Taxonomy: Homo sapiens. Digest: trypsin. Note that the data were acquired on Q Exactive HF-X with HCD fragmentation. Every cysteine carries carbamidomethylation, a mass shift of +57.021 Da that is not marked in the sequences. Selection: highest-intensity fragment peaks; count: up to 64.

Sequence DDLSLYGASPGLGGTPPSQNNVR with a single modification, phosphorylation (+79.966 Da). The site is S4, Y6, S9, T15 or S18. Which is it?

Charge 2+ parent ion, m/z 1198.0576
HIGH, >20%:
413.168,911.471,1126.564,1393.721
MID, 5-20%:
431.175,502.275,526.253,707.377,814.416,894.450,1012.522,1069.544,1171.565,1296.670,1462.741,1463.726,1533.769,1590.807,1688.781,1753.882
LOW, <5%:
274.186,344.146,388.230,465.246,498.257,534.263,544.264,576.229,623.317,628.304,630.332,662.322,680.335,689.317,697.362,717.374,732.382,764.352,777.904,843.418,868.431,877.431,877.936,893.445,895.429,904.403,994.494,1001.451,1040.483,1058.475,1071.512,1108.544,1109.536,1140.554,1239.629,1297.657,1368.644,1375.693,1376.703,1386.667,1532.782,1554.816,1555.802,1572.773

Putting the modification on S9 matches b7 at 764.352 and y17 at 1688.781; putting it on Y6 does not. b4 at 431.175, b5 at 544.264 and y17 at 1688.781 will fit S9 but will not fit S4. A fit to y10 at 1069.544, y11 at 1126.564 and y14 at 1393.721 is obtained with S9 and not with T15. DDLSLYGAS[Phospho]PGLGGTPPSQNNVR, with S9 as the site.

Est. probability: 99%
Assignments: y2 (274.186), y3 (388.230), y4 (502.275), y5 (630.332), y6 (717.374), y7 (814.416), y8 (911.471), y9 (1012.522), y10 (1069.544), y11 (1126.564), y12 (1239.629), y13 (1296.670), y14 (1393.721), y14++ (697.362), y17 (1688.781), y22++ (1140.554), b3 (344.146), b4 (431.175), b5 (544.264), b7 (764.352), y8-H2O (893.445), y8-NH3 (894.450), y9-H2O (994.494), y11-H2O (1108.544), y11-NH3 (1109.536), y14-H2O (1375.693), y14-NH3 (1376.703), y15-H3PO4 (1462.741), y16-H3PO4 (1533.769), y17-H3PO4 (1590.807), y18-H3PO4 (1753.882), y18-H3PO4++ (877.431), b4-H2O (413.168), b5-H2O (526.253), b6-H2O (689.317), b9-H3PO4 (904.403), b10-H3PO4 (1001.451), b11-H3PO4 (1058.475), b12-H3PO4 (1171.565), b15-H3PO4 (1386.667), y18-H3PO4++ isotope (877.936)